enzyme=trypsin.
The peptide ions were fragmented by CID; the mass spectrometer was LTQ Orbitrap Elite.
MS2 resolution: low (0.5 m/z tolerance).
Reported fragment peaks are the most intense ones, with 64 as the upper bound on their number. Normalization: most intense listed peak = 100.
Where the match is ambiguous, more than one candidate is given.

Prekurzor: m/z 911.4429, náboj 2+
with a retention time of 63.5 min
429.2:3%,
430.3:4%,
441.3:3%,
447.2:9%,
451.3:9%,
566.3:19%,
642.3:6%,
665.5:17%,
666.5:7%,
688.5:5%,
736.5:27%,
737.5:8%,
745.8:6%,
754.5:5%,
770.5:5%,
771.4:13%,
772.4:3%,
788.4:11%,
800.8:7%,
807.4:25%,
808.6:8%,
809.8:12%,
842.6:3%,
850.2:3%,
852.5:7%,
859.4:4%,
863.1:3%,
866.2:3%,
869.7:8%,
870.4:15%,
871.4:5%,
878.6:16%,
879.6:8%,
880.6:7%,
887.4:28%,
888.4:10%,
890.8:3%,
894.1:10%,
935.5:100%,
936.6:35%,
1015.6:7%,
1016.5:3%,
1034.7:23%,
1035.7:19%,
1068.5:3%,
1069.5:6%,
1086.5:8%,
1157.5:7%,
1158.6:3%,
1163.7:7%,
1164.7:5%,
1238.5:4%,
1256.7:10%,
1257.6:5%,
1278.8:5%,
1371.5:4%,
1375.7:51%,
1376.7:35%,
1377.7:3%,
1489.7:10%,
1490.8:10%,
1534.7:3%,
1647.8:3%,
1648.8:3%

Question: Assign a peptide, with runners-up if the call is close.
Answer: GFQNPDEVGAAAVDYLR
ID confidence: very strong
Also possible: none close

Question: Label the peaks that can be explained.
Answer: 429.2 (b4-18), 430.3 (b4-17), 447.2 (b4), 451.3 (y3), 566.3 (y4), 642.3 (b6-17), 665.5 (y5), 666.5 (y5 iso1), 688.5 (y13^2), 736.5 (y6), 737.5 (y6 iso1), 771.4 (b7-17), 772.4 (b7-17 iso1), 788.4 (b7), 807.4 (y7), 808.6 (y7 iso1), 809.8 (y15^2), 859.4 (a8), 870.4 (b8-17), 871.4 (b8-17 iso1), 878.6 (y8), 879.6 (y8 iso1), 887.4 (b8), 888.4 (b8 iso1), 935.5 (y9), 936.6 (y9 iso1), 1015.6 (b10), 1034.7 (y10), 1035.7 (y10 iso1), 1068.5 (b11-18), 1069.5 (b11-17), 1086.5 (b11), 1157.5 (b12), 1158.6 (b12 iso1), 1163.7 (y11), 1164.7 (y11 iso1), 1256.7 (b13), 1257.6 (b13 iso1), 1371.5 (b14), 1375.7 (y13), 1376.7 (y13 iso1), 1489.7 (y14), 1490.8 (y14 iso1), 1534.7 (b15), 1647.8 (b16), 1648.8 (b16 iso1)

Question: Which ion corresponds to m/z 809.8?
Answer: m/z 809.8 is identified as y15^2, representing the last 15 residues (QNPDEVGAAAVDYLR), charge 2+.

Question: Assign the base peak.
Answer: The ion observed at m/z 935.5 is y9. It represents the last 9 residues (GAAAVDYLR), charge 1+.

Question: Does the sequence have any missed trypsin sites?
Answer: No missed cleavages.